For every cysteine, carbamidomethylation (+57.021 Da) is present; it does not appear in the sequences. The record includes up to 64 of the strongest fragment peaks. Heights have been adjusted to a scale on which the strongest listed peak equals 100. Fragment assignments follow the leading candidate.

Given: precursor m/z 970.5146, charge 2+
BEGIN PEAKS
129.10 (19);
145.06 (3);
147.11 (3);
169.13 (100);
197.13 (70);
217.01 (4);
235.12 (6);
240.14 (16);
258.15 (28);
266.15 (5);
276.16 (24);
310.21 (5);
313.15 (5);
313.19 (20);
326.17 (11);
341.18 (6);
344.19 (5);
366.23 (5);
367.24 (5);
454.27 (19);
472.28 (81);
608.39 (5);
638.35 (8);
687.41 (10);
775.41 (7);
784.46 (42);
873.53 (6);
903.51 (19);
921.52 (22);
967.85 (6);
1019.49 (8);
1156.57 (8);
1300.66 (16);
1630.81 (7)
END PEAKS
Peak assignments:
- y1, 147.11
- y2, 276.16
- y4, 472.28
- y6, 687.41
- y7, 784.46
- y8, 921.52
- y11, 1300.66
- y15, 1630.81
- b2, 197.13
- b3, 310.21
- b4, 367.24
- b5, 454.27
- b11, 1156.57
- y1-H2O, 129.10
- y2-H2O, 258.15
- y8-H2O, 903.51
- a2, 169.13
- int(GS), 145.06
- int(HP), 235.12
- int(PSK), 313.19
- int(PVE), 326.17
- int(PSKPVE), 638.35
Sequence: PVIGSSVTYDHPSKPVEK, 99%
Mods: none
Calculated monoisotopic mass: 1939.0051 Da
Precursor error: +4.9 ppm
Matched intensity: 87%
Cleavages seen: 11 of 17
Protein's organism: Homo sapiens

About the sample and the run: Material from Homo sapiens was analysed. Enzymatic digestion was performed using trypsin. These are HCD spectra.